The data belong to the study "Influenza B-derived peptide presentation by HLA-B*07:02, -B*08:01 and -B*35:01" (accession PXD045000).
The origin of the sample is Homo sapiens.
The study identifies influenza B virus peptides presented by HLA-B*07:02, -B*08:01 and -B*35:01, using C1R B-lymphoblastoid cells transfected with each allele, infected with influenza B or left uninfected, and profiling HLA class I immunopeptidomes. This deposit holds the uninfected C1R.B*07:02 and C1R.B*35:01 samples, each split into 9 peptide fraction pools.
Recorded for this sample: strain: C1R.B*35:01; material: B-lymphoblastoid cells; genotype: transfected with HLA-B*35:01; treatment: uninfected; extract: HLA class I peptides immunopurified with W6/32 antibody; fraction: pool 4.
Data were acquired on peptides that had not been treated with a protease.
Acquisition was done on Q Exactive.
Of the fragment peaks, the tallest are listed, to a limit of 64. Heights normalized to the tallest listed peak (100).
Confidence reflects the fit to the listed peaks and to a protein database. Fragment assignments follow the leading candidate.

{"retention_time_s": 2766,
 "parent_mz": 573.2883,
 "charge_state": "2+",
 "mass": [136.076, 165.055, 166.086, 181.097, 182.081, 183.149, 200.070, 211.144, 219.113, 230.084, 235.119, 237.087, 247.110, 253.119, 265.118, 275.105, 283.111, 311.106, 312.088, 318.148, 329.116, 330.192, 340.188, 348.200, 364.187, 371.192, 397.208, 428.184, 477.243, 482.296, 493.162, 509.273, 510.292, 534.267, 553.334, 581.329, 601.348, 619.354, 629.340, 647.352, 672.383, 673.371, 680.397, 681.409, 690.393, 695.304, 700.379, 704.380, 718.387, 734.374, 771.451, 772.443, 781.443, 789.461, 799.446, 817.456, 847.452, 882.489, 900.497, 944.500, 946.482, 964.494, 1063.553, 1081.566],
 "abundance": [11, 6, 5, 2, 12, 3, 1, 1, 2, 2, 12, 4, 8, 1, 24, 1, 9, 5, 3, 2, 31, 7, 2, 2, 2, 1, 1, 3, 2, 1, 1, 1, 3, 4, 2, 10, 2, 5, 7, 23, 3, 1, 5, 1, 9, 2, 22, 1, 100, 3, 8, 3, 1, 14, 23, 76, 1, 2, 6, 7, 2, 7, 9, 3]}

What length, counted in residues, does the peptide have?
10 residues in total.

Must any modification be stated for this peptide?
Yes, list oxidation on M9.

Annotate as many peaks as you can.
136.08: immonium Y
182.08: y1
183.15: int. PI-CO
211.14: int. PI
235.12: b2
247.11: int. VM[Oxidation]
265.12: y2-CH4SO
311.11: y2-H2O
318.15: int. AVM[Oxidation]
329.12: y2
330.19: b3-H2O
340.19: int. PIE
348.20: b3
364.19: y3-CH4SO
371.19: int. EGLA
397.21: int. PIEG
428.18: y3
477.24: b4
510.29: int. PIEGL
534.27: b5
581.33: int. PIEGLA
619.35: a6
629.34: b6-H2O
647.35: b6
690.39: a7
700.38: b7-H2O
718.39: b7
734.37: y7-CH4SO
789.46: a8
799.45: b8-H2O
817.46: b8
847.45: y8-CH4SO
900.50: b9-CH4SO
946.48: b9-H2O
964.49: b9

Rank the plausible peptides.
HPIEGLAVM[Oxidation]Y
Assignment confidence: 99%

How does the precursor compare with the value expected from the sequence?
The mass error is +2.9 ppm, as the calculated m/z is 573.2866.

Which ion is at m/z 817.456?
m/z 817.456 is due to b8, that is, the first 8 residues (HPIEGLAV), charge 1+.